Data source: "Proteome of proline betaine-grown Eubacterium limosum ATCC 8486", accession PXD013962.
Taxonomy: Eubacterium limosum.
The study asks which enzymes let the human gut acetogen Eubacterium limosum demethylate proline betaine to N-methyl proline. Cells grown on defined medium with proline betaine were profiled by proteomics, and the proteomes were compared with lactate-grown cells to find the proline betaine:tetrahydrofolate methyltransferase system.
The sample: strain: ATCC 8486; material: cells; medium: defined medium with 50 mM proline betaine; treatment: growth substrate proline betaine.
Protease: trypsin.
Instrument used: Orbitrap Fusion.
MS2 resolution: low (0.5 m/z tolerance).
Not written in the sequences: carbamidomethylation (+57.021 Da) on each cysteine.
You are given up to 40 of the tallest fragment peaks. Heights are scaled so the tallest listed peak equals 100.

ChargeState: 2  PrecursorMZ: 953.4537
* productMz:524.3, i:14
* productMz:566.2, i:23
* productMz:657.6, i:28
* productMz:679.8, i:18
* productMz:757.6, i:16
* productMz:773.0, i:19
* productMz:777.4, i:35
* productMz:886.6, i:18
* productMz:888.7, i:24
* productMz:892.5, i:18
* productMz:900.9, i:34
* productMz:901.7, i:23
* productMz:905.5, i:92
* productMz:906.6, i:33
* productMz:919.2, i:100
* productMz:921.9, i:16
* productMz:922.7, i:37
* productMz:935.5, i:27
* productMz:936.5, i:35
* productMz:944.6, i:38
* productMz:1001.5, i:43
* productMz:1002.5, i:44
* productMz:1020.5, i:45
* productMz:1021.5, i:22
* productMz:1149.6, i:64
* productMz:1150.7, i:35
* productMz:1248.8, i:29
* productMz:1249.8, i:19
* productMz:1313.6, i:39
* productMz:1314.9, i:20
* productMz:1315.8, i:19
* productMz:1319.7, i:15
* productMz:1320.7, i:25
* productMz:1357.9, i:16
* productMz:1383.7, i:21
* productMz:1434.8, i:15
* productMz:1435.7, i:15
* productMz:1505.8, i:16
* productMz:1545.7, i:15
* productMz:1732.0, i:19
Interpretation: TKGDANAVEDQGPVSFDR
Probability: 90%
Mods: none; Formula: C79H124N24O31; Calculated mass: 1904.8864 Da; Explained intensity: 45%; Backbone bonds with an ion: 8 of 17; Order not fixed by the main ion series: T1-N6, G12-V14, S15-D17
Ions assigned:
* productMz:524.3, i:14, ann:y_4
* productMz:566.2, i:23, ann:?
* productMz:657.6, i:28, ann:?
* productMz:679.8, i:18, ann:?
* productMz:757.6, i:16, ann:b_8
* productMz:773.0, i:19, ann:?
* productMz:777.4, i:35, ann:y_7
* productMz:886.6, i:18, ann:b_9
* productMz:888.7, i:24, ann:?
* productMz:892.5, i:18, ann:?
* productMz:900.9, i:34, ann:?
* productMz:901.7, i:23, ann:?
* productMz:905.5, i:92, ann:y_8
* productMz:906.6, i:33, ann:y_8 M+1
* productMz:919.2, i:100, ann:?
* productMz:921.9, i:16, ann:?
* productMz:922.7, i:37, ann:?
* productMz:935.5, i:27, ann:?
* productMz:936.5, i:35, ann:?
* productMz:944.6, i:38, ann:parent-H2O++
* productMz:1001.5, i:43, ann:b_10
* productMz:1002.5, i:44, ann:?
* productMz:1020.5, i:45, ann:y_9
* productMz:1021.5, i:22, ann:y_9 M+1
* productMz:1149.6, i:64, ann:y_10
* productMz:1150.7, i:35, ann:y_10 M+1
* productMz:1248.8, i:29, ann:y_11
* productMz:1249.8, i:19, ann:y_11 M+1
* productMz:1313.6, i:39, ann:?
* productMz:1314.9, i:20, ann:?
* productMz:1315.8, i:19, ann:?
* productMz:1319.7, i:15, ann:y_12
* productMz:1320.7, i:25, ann:?
* productMz:1357.9, i:16, ann:?
* productMz:1383.7, i:21, ann:?
* productMz:1434.8, i:15, ann:?
* productMz:1435.7, i:15, ann:?
* productMz:1505.8, i:16, ann:?
* productMz:1545.7, i:15, ann:?
* productMz:1732.0, i:19, ann:b_17